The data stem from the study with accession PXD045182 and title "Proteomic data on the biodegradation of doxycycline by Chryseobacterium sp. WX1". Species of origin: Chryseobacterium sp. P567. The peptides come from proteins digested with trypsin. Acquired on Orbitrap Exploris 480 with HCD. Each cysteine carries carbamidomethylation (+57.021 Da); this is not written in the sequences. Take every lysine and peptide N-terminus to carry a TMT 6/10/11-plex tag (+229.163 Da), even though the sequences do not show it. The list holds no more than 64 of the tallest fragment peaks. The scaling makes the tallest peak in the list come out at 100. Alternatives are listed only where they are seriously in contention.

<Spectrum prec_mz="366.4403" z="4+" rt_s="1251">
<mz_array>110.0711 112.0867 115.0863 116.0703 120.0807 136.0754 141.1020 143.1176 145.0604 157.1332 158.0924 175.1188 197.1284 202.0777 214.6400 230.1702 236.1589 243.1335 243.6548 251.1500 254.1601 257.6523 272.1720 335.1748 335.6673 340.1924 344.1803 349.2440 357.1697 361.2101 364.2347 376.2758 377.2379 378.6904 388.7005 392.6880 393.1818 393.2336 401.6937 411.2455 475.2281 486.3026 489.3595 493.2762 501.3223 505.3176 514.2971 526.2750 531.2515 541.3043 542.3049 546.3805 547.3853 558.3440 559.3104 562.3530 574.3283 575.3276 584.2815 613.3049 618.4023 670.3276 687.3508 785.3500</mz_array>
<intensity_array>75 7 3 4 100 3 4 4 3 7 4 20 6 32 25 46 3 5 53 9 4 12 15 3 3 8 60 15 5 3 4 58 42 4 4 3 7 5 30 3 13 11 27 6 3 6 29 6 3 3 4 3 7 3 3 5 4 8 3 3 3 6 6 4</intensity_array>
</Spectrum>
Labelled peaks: 110.0711 is immonium H, 112.0867 is immonium R-NH3, 120.0807 is immonium F, 145.0604 is internal GS, 158.0924 is y1-NH3, 175.1188 is y1, 214.6400 is y3(2+), 230.1702 is whole tag, 254.1601 is y2-H2O, 257.6523 is b2(2+), 272.1720 is y2, 335.1748 is y6-H2O(2+), 335.6673 is y6-NH3(2+), 344.1803 is y6(2+), 349.2440 is a1, 377.2379 is b1, 388.7005 is b4(2+), 392.6880 is y7-H2O(2+), 393.1818 is y7-NH3(2+), 401.6937 is y7(2+), 411.2455 is y3-NH3, 475.2281 is y8(2+), 486.3026 is a2, 514.2971 is b2, 526.2750 is y4-NH3, 613.3049 is y5-NH3, 670.3276 is y6-NH3, 687.3508 is y6, 785.3500 is y7-NH3
Suggested sequence: FHFN[+0.9840]GSDRPR - 0.99
Modified residues: deamidation on N4 | Elemental formula: C62[13C]4H96N19[15N]O18 | Monoisotopic mass: 1461.7316 Da | Precursor error: +0.3 ppm | Bond coverage: 7 of 9 | Order not fixed by the main ion series: G5-D7